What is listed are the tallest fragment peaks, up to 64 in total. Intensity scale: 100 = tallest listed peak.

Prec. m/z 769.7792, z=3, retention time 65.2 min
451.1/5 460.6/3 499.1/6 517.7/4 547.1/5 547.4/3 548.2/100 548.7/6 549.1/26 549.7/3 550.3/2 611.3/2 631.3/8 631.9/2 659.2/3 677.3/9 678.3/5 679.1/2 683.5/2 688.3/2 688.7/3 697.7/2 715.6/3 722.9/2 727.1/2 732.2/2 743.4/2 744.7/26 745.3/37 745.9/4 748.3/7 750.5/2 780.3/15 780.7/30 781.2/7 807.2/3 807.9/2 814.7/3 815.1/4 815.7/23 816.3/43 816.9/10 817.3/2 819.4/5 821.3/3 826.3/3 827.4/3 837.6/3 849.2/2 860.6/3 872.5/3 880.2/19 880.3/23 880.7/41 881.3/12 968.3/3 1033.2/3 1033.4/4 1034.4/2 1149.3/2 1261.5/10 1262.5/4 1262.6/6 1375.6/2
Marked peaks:
548.2: y2 +PK[TMTpro]
677.3: y3 +E
748.3: y4 +A
819.4: y5 +A
807.9: y12^2
821.3: b5
1033.4: b7 +VL
1261.5: b9 +DI
631.3: b9^2
1375.6: b10 +N
688.3: b10^2
745.3: b11^2 +L
780.7: b12^2 +A
816.3: b13^2 +A
880.7: b14^2 +E
1034.4: b7+i
1262.5: b9+i
Rank 1: [TMTpro]-M[Oxidation]IAGQVLDINLAAEPK[TMTpro] - 80%; else [TMTpro]-MIASQVVDINLAAEPK[TMTpro] - 10%

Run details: The sample is from Homo sapiens. Sample details: material: pluripotent stem cell chromatin; extract: anti-PCGF3+5 chromatin immunoprecipitation (RIME). The protease here was trypsin. How were the spectra acquired? On Orbitrap Fusion Lumos, using CID. MS2 resolution: low (0.5 m/z tolerance).